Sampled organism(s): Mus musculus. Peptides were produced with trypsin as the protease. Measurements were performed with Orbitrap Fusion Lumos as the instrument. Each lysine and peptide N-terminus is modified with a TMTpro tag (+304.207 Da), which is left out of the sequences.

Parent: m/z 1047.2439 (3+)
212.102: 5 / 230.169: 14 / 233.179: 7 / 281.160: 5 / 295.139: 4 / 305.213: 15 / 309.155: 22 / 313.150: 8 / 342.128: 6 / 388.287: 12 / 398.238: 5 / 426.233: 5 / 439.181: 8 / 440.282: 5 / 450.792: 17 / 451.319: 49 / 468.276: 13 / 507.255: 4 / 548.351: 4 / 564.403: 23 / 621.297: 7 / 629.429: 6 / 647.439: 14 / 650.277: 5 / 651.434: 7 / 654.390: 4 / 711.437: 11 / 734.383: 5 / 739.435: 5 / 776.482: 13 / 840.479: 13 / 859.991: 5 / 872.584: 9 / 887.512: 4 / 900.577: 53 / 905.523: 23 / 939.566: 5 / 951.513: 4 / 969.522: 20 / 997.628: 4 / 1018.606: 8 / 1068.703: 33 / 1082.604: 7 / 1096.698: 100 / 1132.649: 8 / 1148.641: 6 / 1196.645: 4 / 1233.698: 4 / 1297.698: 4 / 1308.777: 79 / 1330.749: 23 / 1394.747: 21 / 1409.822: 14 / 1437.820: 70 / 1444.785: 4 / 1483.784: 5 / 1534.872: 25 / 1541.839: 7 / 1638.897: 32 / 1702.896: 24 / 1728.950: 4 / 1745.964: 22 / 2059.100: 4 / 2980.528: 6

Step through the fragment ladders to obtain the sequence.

Precursor record: m/z 1047.2439 | charge 3+ | neutral mass 3138.710 Da.

For the y series, read from the C-terminus and start from water plus a proton (19.018):
y1 451.319: +432.301 = K(+304.21)
y2 564.403: +113.084 = L/I
y3 711.437: +147.034 = M(+15.99)
y4 840.479: +129.042 = E
y5 969.522: +129.043 = E
y6 1082.604: +113.082 = L/I
y7 1196.645: +114.041 = N
y8 1297.698: +101.053 = T
y9 1394.747: +97.049 = P
y(n) 1702.896: +308.149 = an open gap
Subtract the last y ion from the whole peptide (MH+): 1436.82 = an open gap

b series, read from the N-terminus, starting from a proton (1.007):
b1 468.276: +467.269 = Y with the terminal +304.21
b2 900.577: +432.301 = K(+304.21)
b3 997.628: +97.051 = P
b4 1096.698: +99.070 = V
b6 1308.777: +212.079 = a mass that would fit D + P
b7 1437.820: +129.043 = E
b8 1534.872: +97.052 = P
b10 1745.964: +211.092 = a mass that would fit N + P

Putting the steps together: YKPV(212.079 Da)EP(211.092 Da)PTNLEEM(+15.99)LK. This is not a full sequence. Any L could be I.

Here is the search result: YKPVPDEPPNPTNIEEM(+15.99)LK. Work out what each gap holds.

- PD: calculated 212.080, observed 212.079
- PN: calculated 211.096, observed 211.092
Whole peptide: calculated 3138.709 Da, measured 3138.710.

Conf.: 0.99
Assigned peaks: y1 (451.319), y2 (564.403), y3 (711.437), y4 (840.479), y5 (969.522), y6 (1082.604), y7 (1196.645), y8 (1297.698), y9 (1394.747), y12 (1702.896), b1 (468.276), b2 (900.577), b2(2+) (450.792), b3 (997.628), b4 (1096.698), b6 (1308.777), b7 (1437.820), b8 (1534.872), b10 (1745.964), y3-CH4SO (647.439), y4-CH4SO (776.482), y5-CH4SO (905.523), y5-H2O (951.513), y6-CH4SO (1018.606), y7-CH4SO (1132.649), y8-CH4SO (1233.698), y9-CH4SO (1330.749), y10-CH4SO (1444.785), y11-CH4SO (1541.839), y12-CH4SO (1638.897), b10-NH3 (1728.950), a1 (440.282), a2 (872.584), a4 (1068.703), a7 (1409.822), internal PN (212.102), internal NPT-H2O (295.139), internal PPN (309.155), internal NPT (313.150), internal PDE (342.128), internal PTNI (426.233), internal PDEP (439.181), internal PPNPT (507.255), internal PPNPTN (621.297), internal KPV (629.429), internal PDEPPN (650.277), cleaved tag (305.213)